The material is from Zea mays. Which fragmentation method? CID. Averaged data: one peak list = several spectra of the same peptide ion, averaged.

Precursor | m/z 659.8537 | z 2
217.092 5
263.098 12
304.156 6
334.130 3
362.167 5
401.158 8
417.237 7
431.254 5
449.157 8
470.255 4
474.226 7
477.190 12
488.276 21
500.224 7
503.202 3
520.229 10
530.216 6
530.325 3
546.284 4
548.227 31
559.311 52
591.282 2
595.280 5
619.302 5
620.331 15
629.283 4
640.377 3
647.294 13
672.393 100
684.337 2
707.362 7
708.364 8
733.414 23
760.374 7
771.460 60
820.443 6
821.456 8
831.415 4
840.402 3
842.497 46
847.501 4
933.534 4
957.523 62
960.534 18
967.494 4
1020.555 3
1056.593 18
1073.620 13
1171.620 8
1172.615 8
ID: FDVDAVLAAIER, 0.99
Mods: none; Chemical formula: C59H95N15O19; Theoretical neutral mass: 1317.6929 Da; Matched intensity: 74%
Matched peaks:
217.092 5 unknown
263.098 12 b2
304.156 6 y2
334.130 3 unknown
362.167 5 b3
401.158 8 internal DVDA
417.237 7 y3
431.254 5 unknown
449.157 8 unknown
470.255 4 unknown
474.226 7 unknown
477.190 12 b4
488.276 21 y4
500.224 7 unknown
503.202 3 unknown
520.229 10 a5
530.216 6 b5-H2O
530.325 3 unknown
546.284 4 unknown
548.227 31 b5
559.311 52 y5
591.282 2 unknown
595.280 5 unknown
619.302 5 a6
620.331 15 unknown
629.283 4 b6-H2O
640.377 3 unknown
647.294 13 b6
672.393 100 y6
684.337 2 unknown
707.362 7 unknown
708.364 8 unknown
733.414 23 unknown
760.374 7 b7
771.460 60 y7
820.443 6 unknown
821.456 8 unknown
831.415 4 b8
840.402 3 unknown
842.497 46 y8
847.501 4 unknown
933.534 4 unknown
957.523 62 y9
960.534 18 unknown
967.494 4 unknown
1020.555 3 unknown
1056.593 18 y10
1073.620 13 unknown
1171.620 8 y11
1172.615 8 y11 M+1